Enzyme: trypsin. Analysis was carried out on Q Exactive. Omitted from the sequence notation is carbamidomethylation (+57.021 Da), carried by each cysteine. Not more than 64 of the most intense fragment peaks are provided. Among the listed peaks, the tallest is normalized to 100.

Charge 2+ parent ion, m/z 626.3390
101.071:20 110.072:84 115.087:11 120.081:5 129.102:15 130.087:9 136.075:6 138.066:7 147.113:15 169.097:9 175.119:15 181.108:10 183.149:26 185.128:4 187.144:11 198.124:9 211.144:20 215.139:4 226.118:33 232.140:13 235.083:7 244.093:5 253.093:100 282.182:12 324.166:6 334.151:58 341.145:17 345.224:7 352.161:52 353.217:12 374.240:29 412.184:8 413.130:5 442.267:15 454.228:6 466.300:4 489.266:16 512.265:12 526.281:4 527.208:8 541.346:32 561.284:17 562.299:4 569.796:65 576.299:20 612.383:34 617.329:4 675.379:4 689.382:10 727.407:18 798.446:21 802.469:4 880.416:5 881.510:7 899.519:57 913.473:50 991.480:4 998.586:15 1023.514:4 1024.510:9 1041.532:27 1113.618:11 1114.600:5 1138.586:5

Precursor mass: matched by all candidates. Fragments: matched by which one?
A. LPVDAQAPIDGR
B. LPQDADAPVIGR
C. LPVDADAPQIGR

Answer B: LPQDADAPVIGR.

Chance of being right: 99%
Fragment assignments:
mz,ion
101.07,immonium Q
175.12,y1
183.15,a2
211.14,b2
232.14,y2
341.15,int(PQD)
345.22,y3
412.18,int(PQDA)
454.23,b4
512.27,y10-H2O^2+
527.21,int(PQDAD)
541.35,y5
561.28,y11-NH3^2+
569.80,y11^2+
612.38,y6
617.33,precursor-H2O^2+
727.41,y7
798.45,y8
913.47,y9
1023.51,y10-H2O
1024.51,y10-NH3
1041.53,y10
1138.59,y11